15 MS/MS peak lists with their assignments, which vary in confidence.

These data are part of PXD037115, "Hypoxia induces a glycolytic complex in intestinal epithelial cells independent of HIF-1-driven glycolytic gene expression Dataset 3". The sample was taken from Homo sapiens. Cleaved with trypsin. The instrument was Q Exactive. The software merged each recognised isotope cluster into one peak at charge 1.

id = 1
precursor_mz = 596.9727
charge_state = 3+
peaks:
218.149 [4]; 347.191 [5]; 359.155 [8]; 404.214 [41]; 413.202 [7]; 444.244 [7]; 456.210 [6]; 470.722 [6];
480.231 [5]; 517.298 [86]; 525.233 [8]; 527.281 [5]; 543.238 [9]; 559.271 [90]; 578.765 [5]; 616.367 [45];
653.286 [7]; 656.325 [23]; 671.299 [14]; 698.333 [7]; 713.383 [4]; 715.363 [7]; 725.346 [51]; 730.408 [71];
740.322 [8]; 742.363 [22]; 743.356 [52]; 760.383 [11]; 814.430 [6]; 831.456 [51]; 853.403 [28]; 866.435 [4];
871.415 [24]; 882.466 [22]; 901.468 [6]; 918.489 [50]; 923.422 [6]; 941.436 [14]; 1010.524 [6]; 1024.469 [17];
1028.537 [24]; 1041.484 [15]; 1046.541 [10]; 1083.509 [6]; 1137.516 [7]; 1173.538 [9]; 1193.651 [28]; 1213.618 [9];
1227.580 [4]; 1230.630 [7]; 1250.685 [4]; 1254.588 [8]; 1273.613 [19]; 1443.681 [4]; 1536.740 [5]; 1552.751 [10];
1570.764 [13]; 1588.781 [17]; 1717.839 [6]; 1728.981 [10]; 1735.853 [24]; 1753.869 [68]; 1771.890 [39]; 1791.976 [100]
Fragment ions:
a7 715.363
b7-H2O 725.346
b7 743.356
y6-NH3 814.430
y6 831.456
b8-H2O 853.403
b8 871.415
y7-NH3 901.468
y7 918.489
b9-NH3 941.436
y8-H2O 1028.537
y8 1046.541
Call: EQDSLGLQSHEYRVK
ID confidence: 0.60
Alternatives: none

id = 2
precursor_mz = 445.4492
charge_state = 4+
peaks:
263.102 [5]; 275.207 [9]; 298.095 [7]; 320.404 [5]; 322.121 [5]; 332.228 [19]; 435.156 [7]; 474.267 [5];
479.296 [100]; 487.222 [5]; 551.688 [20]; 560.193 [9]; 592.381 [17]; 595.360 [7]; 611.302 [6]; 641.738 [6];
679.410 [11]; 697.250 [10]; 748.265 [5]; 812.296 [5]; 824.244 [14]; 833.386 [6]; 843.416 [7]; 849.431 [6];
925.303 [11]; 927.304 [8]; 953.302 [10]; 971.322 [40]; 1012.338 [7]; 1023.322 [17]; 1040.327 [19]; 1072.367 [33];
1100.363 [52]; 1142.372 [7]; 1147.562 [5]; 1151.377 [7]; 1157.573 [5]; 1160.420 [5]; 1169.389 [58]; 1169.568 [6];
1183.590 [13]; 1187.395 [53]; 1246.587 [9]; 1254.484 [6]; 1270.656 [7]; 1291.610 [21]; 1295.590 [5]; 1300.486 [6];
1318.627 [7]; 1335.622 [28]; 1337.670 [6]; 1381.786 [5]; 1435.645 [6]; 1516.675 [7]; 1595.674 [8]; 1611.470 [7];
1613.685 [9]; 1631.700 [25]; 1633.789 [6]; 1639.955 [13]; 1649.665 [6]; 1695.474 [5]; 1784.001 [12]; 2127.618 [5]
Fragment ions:
b2 263.102
y2 275.207
internal C(+57.02)H 298.095
y3 332.228
internal C(+57.02)HH 435.156
y4 479.296
b4 560.193
y5 592.381
b10-H2O++ 641.738
y6 679.410
b5 697.250
b7-H2O 953.302
b7 971.322
a8 1072.367
b8 1100.363
b9-H2O 1169.389
b9 1187.395
b10 1300.486
y12 1516.675
y13-H2O 1613.685
y13 1631.700
Call: FDC(+57.02)HHC(+57.02)NESLFGKK
ID confidence: 0.99
Alternatives: none
Theoretical neutral mass: 1777.7665 Da

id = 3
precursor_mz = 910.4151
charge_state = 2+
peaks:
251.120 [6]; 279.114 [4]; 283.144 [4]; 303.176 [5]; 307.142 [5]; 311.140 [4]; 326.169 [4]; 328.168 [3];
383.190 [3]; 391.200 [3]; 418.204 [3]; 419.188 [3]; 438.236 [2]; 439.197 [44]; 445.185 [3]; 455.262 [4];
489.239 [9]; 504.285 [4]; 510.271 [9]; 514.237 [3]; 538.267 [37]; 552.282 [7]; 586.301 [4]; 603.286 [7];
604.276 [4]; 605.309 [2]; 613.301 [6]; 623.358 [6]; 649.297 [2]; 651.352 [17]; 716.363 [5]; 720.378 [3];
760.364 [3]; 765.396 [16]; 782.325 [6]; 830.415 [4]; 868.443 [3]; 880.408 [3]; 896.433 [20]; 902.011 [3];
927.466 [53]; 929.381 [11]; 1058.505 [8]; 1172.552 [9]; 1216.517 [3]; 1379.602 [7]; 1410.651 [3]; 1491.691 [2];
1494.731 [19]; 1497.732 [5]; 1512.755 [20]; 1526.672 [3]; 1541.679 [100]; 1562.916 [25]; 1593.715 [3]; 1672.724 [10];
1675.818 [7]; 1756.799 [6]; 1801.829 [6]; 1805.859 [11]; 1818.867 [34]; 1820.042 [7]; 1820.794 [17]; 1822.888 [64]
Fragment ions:
a2 251.120
b2 279.114
y2 307.142
internal PVE 326.169
internal MPV 328.168
internal PVEG 383.190
b5 604.276
internal PVEGMV 613.301
y6 782.325
y7 929.381
y10 1216.517
y13 1541.679
y14 1672.724
Call: FMPVEGMVFC(+57.02)SVEC(+57.02)K
ID confidence: 0.90
Alternatives: none
Theoretical neutral mass: 1818.7813 Da

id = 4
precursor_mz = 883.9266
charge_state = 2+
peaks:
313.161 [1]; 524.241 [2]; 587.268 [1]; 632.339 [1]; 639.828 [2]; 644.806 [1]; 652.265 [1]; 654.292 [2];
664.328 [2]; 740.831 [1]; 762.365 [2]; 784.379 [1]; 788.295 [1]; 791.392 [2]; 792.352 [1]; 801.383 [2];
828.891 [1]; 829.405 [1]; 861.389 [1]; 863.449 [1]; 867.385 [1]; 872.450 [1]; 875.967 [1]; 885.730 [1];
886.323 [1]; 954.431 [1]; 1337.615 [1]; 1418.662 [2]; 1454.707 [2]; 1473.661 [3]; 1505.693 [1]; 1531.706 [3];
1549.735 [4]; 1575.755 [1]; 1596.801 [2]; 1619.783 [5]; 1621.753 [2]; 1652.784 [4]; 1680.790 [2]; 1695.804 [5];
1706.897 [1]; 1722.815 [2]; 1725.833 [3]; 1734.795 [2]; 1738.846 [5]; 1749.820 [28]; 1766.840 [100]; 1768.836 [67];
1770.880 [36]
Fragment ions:
y7 801.383
b13 1418.662
b14 1505.693
y15 1652.784
Call: NFSPNTPAHFSFASSR
ID confidence: 0.90
Alternatives: none
Theoretical neutral mass: 1765.8172 Da

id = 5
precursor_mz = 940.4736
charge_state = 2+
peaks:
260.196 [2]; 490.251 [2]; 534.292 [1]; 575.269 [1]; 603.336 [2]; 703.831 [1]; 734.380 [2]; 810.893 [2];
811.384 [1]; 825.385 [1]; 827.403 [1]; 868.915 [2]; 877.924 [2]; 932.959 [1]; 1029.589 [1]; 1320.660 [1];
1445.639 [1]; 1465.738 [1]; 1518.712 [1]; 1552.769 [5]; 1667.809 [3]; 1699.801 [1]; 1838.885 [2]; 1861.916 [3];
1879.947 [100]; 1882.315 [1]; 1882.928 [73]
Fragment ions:
y2 260.196
y4 490.251
y5 603.336
b14++ 810.893
y14-H2O++ 825.385
y9 1029.589
y12 1465.738
y13 1552.769
y14 1667.809
parent 1879.947
Call: VLDSFC(+57.02)EGLKQLDDLK
ID confidence: 0.90
Alternatives: none
Theoretical neutral mass: 1878.9397 Da

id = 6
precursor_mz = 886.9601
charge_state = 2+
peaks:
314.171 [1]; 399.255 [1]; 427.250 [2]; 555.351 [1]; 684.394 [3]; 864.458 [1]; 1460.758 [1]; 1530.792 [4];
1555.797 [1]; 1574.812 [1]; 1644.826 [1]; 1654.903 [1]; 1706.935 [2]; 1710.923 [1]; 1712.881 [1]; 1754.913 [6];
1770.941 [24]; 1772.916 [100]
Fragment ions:
b3 314.171
b4 427.250
b5 555.351
b6 684.394
y15 1530.792
b15 1555.797
parent 1772.916
Call: LEALKEGGGSLAEYHAK
ID confidence: 0.90
Alternatives: none
Theoretical neutral mass: 1771.9105 Da

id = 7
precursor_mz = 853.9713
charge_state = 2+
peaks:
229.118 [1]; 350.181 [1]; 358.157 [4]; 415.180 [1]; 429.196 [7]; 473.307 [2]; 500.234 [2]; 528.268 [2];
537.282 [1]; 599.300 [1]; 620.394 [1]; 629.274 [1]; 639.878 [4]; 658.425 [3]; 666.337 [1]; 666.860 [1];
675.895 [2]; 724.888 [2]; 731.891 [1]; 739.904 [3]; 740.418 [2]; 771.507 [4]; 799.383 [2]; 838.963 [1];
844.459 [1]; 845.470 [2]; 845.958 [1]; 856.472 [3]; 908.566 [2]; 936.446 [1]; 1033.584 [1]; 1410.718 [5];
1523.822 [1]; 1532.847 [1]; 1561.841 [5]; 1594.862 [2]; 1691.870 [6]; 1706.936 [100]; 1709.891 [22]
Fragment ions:
b2 229.118
b3 358.157
b4 429.196
y4 473.307
b5 528.268
b6 599.300
y12++ 639.878
y6 658.425
y7 771.507
b8 799.383
parent-NH3++ 845.470
y8 908.566
b9 936.446
parent 1706.936
Call: LDEAVAEAHLGKLNVK
ID confidence: 0.99
Alternatives: none
Theoretical neutral mass: 1705.9363 Da

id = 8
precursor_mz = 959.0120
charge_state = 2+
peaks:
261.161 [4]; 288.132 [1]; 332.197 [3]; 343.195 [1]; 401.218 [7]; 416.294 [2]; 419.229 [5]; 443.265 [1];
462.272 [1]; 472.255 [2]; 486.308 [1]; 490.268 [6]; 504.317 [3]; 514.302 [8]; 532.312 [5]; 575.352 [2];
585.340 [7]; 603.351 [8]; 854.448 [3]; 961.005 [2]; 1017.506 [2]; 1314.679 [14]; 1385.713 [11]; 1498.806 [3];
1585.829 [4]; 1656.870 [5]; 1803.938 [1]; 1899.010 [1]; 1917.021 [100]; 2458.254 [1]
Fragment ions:
b2 261.161
b3 332.197
internal ASIA 343.195
b4-H2O 401.218
y3 416.294
b4 419.229
a5 504.317
b5-H2O 514.302
b5 532.312
a6 575.352
b6-H2O 585.340
b6 603.351
y7 854.448
y8 1017.506
y11 1314.679
y12 1385.713
y13 1498.806
y14 1585.829
y15 1656.870
y16 1803.938
parent 1917.021
Call: IFASIAPSIYGHEDIKR
ID confidence: 0.99
Alternatives: none
Theoretical neutral mass: 1916.0156 Da

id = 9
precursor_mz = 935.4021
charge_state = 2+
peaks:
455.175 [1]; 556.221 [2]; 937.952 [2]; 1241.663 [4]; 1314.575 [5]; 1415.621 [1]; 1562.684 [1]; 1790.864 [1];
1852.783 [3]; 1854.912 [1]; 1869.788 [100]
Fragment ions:
b3 455.175
b4 556.221
y11 1314.575
y12 1415.621
y13 1562.684
parent 1869.788
Call: FC(+57.02)FTPHTEEGC(+57.02)LSER
ID confidence: 0.60
Alternatives: none

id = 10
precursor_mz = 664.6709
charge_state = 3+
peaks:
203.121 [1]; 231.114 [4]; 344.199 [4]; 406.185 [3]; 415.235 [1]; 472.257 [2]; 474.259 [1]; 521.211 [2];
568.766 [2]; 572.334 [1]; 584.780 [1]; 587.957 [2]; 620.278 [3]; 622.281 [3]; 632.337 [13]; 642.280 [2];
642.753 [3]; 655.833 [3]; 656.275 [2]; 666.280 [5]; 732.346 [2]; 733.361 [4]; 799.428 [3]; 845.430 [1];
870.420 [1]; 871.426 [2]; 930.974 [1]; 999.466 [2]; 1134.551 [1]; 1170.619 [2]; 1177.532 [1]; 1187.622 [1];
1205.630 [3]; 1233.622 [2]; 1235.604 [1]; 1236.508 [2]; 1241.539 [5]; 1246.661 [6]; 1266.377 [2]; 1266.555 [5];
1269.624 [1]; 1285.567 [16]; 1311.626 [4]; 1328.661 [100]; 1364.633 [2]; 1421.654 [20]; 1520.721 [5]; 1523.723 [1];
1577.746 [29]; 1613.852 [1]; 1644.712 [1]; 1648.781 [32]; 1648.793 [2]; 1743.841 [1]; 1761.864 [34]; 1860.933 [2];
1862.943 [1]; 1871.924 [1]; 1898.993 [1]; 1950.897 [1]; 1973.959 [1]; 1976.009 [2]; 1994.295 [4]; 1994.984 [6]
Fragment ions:
a2 203.121
b2 231.114
b3 344.199
y3 406.185
b4 415.235
b5 472.257
y4 521.211
y9++ 568.766
y16+++ 587.957
y5 620.278
y6 733.361
y7 870.420
y17++ 930.974
y8 999.466
y11 1364.633
y12 1421.654
y13 1520.721
y14 1577.746
y15 1648.781
y16-H2O 1743.841
y16 1761.864
y17 1860.933
Call: MVLAGVGVEHEHLVDC(+57.02)AR
ID confidence: 0.99
Alternatives: none
Theoretical neutral mass: 1990.9717 Da

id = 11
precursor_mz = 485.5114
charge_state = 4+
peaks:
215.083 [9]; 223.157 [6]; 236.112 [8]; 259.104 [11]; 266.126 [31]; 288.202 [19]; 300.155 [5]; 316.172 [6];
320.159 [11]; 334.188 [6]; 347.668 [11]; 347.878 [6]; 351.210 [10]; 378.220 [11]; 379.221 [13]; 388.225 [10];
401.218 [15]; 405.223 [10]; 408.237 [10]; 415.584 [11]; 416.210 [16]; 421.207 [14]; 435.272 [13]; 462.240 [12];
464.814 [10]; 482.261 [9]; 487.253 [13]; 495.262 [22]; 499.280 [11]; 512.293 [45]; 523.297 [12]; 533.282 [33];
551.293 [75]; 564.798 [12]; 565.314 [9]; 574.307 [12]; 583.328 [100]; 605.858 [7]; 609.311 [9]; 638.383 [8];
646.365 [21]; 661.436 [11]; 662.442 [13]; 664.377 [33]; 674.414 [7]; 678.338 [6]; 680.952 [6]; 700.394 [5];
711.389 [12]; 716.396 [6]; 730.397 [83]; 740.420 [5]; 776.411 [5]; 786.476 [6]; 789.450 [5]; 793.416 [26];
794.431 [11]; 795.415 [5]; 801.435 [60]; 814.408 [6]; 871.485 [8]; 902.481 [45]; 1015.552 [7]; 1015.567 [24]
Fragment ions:
b3 266.126
y2 288.202
internal TAF 320.159
y7++ 401.218
y3-NH3 408.237
b5-H2O 462.240
y4-NH3 495.262
y9-H2O++ 499.280
y4 512.293
a6 523.297
b6-H2O 533.282
b6 551.293
y10-H2O++ 564.798
y5-H2O 565.314
y5 583.328
b7-H2O 646.365
b7 664.377
y6 730.397
b8 793.416
y7 801.435
y8 902.481
y9 1015.567
Call: GAHLTALEMLTAFASHIR
ID confidence: 0.99
Alternatives: none
Theoretical neutral mass: 1938.0146 Da

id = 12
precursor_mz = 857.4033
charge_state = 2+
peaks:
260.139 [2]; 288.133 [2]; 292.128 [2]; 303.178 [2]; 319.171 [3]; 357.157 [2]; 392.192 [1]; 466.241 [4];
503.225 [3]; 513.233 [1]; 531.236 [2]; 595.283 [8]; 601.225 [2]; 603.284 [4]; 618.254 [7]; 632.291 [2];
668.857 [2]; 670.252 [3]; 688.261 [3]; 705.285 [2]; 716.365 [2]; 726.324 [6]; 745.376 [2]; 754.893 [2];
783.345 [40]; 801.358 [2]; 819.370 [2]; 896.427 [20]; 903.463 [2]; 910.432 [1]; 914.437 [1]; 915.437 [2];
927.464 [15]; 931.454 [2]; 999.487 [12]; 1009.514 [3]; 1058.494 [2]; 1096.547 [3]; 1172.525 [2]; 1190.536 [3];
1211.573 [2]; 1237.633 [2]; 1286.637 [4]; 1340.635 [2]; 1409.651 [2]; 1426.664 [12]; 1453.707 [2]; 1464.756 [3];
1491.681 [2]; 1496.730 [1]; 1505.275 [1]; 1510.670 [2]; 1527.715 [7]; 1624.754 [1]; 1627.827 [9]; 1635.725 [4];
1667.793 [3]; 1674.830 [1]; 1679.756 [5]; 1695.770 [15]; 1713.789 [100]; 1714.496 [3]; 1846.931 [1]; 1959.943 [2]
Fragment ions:
a2 260.139
b2 288.133
internal FSG 292.128
y3 319.171
b3-H2O 357.157
y4 466.241
b4 503.225
y5 595.283
b5-NH3 601.225
b5 618.254
b6-NH3 688.261
b6 705.285
y6 726.324
y7 783.345
y8 896.427
a8 903.463
b8 931.454
y9 1009.514
y10 1096.547
y11 1211.573
y13 1426.664
y14 1527.715
parent 1713.789
Call: WTSQDSLLGMEFSGR
ID confidence: 0.99
Alternatives: none
Theoretical neutral mass: 1712.7828 Da

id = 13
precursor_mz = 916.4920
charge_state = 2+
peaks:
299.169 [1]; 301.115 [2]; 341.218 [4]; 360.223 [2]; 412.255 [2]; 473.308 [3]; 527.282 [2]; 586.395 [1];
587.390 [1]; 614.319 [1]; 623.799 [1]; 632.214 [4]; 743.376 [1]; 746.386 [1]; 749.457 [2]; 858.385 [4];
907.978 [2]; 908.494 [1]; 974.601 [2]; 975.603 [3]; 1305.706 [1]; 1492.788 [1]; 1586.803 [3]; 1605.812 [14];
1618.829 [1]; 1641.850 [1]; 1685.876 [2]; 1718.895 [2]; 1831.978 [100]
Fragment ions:
internal INA 299.169
internal NAD 301.115
b3 341.218
y3 360.223
b4 412.255
y4 473.308
b5 527.282
y5 586.395
b6 614.319
b11++ 623.799
y13++ 746.386
y6 749.457
b8 858.385
parent-NH3++ 907.978
y8 974.601
y11 1305.706
b14 1586.803
y14 1605.812
b15 1685.876
y15 1718.895
parent 1831.978
Call: IINADSEDPKYIINVK
ID confidence: 0.99
Alternatives: none
Theoretical neutral mass: 1830.9727 Da

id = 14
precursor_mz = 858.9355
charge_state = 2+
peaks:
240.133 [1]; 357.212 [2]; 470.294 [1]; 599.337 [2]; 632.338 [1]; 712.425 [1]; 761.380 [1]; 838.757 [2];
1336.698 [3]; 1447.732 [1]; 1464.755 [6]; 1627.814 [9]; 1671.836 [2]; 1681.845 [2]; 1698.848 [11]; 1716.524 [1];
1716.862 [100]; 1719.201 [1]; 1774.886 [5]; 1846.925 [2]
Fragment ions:
b2-H2O 240.133
b3 357.212
b4 470.294
b5 599.337
y5 632.338
b6 712.425
y6 761.380
parent 1716.862
Call: EKVLELEDELQESR
ID confidence: 0.90
Alternatives: none
Theoretical neutral mass: 1715.8578 Da

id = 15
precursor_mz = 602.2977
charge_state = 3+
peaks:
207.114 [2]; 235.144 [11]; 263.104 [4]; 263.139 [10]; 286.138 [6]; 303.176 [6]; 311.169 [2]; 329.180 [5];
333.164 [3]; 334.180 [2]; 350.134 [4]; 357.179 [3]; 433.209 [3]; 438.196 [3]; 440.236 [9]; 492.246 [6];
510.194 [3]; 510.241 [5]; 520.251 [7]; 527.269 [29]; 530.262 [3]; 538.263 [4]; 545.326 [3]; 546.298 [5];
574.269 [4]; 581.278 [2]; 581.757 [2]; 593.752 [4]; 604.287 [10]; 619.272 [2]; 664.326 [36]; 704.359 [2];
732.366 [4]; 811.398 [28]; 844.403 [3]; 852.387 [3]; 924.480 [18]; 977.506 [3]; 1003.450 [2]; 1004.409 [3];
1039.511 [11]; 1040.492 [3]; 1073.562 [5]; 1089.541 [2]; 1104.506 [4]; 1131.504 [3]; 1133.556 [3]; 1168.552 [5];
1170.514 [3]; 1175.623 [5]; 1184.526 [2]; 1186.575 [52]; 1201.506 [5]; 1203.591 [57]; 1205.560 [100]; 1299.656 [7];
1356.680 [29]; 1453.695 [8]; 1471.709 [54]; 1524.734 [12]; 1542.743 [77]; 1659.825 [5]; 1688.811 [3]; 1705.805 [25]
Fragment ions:
a2 235.144
internal FD 263.104
b2 263.139
internal DGI 286.138
b3 334.180
internal YAD 350.134
internal ADGI 357.179
internal DGIF 433.209
y4 440.236
y5-NH3 510.241
y9++ 520.251
y5 527.269
y6 664.326
y7 811.398
y15-H2O++ 844.403
y8 924.480
y9 1039.511
y10 1186.575
y11 1299.656
y12 1356.680
y13-H2O 1453.695
y13 1471.709
y14-H2O 1524.734
y14 1542.743
y15 1705.805
Call: VYADGIFDLFHSGHAR
ID confidence: 0.99
Alternatives: none
Theoretical neutral mass: 1803.8693 Da